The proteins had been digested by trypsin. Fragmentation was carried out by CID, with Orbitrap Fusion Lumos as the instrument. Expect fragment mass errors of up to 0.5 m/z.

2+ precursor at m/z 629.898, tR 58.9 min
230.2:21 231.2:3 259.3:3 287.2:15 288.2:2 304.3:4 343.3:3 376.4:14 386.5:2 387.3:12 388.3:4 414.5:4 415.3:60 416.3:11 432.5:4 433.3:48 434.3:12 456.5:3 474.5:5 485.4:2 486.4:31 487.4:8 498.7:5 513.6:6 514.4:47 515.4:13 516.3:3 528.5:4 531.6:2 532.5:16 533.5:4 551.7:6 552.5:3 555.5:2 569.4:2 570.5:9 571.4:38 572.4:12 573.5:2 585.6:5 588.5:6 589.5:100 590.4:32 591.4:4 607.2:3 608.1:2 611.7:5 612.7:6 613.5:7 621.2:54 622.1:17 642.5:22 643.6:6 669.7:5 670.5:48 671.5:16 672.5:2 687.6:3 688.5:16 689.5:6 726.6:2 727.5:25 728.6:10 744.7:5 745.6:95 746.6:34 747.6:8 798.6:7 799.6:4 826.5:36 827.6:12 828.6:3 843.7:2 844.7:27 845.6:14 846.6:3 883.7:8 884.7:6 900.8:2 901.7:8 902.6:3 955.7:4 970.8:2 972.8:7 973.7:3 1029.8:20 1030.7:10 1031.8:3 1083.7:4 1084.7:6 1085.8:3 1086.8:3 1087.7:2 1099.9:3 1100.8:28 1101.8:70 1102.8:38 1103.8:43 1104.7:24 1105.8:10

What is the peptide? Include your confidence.
[TMT6plex]-GQVGVGVGK[TMT6plex] (near certain, 99%)

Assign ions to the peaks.
259.3 -> a1; 287.2 -> b1; 376.4 -> y1; 387.3 -> a2; 415.3 -> b2; 433.3 -> y2; 434.3 -> y2 isotope; 486.4 -> a3; 514.4 -> b3; 532.5 -> y3; 533.5 -> y3 isotope; 571.4 -> b4; 589.5 -> y4; 590.4 -> y4 isotope; 621.2 -> precursor-H2O++; 642.5 -> a5; 670.5 -> b5; 688.5 -> y5; 689.5 -> y5 isotope; 727.5 -> b6; 745.6 -> y6; 746.6 -> y6 isotope; 798.6 -> a7; 826.5 -> b7; 844.7 -> y7; 845.6 -> y7 isotope; 883.7 -> b8; 955.7 -> y8-NH3; 972.8 -> y8; 973.7 -> y8 isotope